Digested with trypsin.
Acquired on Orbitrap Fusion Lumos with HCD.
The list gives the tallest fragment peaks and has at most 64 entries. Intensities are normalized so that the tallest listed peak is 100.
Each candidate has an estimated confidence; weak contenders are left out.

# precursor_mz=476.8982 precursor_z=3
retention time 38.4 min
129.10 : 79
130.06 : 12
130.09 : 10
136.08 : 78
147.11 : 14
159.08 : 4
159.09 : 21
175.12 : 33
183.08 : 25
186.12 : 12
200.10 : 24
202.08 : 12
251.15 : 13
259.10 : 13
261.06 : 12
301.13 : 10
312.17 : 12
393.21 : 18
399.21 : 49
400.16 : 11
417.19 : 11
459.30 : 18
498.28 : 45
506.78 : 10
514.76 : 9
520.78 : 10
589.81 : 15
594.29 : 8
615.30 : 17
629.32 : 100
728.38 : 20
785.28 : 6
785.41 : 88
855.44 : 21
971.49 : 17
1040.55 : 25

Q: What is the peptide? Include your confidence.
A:
1. AQSNGWGVMVSHR - 0.99

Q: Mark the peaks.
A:
159.09,imm W
175.12,y1
183.08,b2-NH3
200.10,b2
202.08,int SN
259.10,int SNG
301.13,int GWG
312.17,y2
393.21,y7 2+
399.21,y3
498.28,y4
514.76,y9 2+
629.32,y5
728.38,y6
785.41,y7
971.49,y8

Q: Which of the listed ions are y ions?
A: y1, y2, y3, y4, y5, y6, y7, y8 and y9.

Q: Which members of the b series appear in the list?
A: b2.

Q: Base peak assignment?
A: Ion: y5. m/z: 629.32. Corresponds to the last 5 residues (MVSHR), charge 1+.